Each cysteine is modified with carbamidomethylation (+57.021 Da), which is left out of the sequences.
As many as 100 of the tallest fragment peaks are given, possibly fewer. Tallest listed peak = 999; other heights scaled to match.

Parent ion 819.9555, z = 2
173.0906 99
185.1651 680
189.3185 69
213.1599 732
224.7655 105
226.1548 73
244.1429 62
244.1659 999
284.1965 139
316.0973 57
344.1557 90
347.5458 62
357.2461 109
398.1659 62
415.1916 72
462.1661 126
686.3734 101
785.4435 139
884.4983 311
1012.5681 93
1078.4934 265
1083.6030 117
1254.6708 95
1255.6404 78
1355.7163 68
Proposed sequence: IVATGNAQVVDVDIPK
Reliability: firm
Next best: none close
Matched intensity: 74%
Bond coverage: 9 of 15
Taxon: Verticillium dahliae
Observed mass: 1637.896 Da
Peak labels:
244.1659 y2
357.2461 y3
686.3734 y6
785.4435 y7
1012.5681 y9
1083.6030 y10
1254.6708 y12
1355.7163 y13
213.1599 b2
284.1965 b3
226.1548 y2-18
185.1651 a2
173.0906 internal AT
344.1557 internal ATGN

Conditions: Sample source (organism): Verticillium dahliae JR2. Digestion enzyme: trypsin. Instrument | Q Exactive HF. Fragment m/z values are singly charged equivalents where a charge could be assigned, and as recorded otherwise.